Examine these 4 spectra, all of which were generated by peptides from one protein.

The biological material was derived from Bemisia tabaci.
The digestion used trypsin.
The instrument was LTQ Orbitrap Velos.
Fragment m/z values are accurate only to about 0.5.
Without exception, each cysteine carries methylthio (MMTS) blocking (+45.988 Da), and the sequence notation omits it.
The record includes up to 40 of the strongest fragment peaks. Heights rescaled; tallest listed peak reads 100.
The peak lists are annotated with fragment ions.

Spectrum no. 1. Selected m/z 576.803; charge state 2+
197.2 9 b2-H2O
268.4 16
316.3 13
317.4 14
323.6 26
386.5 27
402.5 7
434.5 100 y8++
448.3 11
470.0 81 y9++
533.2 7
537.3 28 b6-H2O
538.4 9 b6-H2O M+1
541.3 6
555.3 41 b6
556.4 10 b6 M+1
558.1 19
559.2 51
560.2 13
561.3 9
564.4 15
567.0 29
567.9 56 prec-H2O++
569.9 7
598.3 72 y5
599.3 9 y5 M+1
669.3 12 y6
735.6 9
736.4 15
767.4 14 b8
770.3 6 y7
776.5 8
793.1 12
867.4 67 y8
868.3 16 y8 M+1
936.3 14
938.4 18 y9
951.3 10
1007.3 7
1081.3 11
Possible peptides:
#1 LTAPTAPDPNR, very strong, 99%

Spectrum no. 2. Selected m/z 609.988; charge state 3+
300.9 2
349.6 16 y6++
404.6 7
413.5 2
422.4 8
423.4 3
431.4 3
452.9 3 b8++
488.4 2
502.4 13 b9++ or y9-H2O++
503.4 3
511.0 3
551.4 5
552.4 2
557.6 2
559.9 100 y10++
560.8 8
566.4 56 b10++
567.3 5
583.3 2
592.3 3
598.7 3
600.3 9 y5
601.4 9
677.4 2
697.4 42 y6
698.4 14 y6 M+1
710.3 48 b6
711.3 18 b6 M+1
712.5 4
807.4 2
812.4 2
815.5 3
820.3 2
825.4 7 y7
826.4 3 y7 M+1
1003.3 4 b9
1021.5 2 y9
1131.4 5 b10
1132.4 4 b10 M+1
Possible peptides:
#1 FHEPAQPPVQPPVQTR, very strong, 99%

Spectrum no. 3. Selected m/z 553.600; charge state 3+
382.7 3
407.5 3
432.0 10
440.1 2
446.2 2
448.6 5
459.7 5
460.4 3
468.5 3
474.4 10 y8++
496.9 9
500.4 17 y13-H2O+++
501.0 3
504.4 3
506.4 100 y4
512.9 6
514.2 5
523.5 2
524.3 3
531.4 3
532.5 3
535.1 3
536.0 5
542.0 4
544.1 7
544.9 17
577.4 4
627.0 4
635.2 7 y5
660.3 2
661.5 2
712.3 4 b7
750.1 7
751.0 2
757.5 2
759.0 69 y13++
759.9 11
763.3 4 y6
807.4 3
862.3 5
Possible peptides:
#1 AAPGHYDPSQEVLM[+15.9949]K, very strong, 99%

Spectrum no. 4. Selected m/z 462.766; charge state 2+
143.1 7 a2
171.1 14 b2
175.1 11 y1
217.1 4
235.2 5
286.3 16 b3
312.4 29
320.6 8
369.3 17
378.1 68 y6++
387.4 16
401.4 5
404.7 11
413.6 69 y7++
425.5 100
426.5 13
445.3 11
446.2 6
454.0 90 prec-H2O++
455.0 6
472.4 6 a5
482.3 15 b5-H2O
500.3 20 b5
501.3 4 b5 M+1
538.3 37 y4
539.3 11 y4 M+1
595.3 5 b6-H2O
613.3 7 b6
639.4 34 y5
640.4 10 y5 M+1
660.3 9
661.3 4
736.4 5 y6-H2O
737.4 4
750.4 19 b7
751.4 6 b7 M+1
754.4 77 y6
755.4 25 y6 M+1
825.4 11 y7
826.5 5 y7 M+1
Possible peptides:
#1 VADTIIHR, very strong, 99%

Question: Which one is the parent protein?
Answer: Zasp-like motif domain-containing protein (BEMITA_LOCUS12184, A0A9P0AMC1).

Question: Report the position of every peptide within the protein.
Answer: AAPGHYDPSQEVLMK (38-52), VADTIIHR (55-62), FHEPAQPPVQPPVQTR (130-145), LTAPTAPDPNR (155-165).

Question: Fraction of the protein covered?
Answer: They account for 50 of the protein's 207 residues (24%).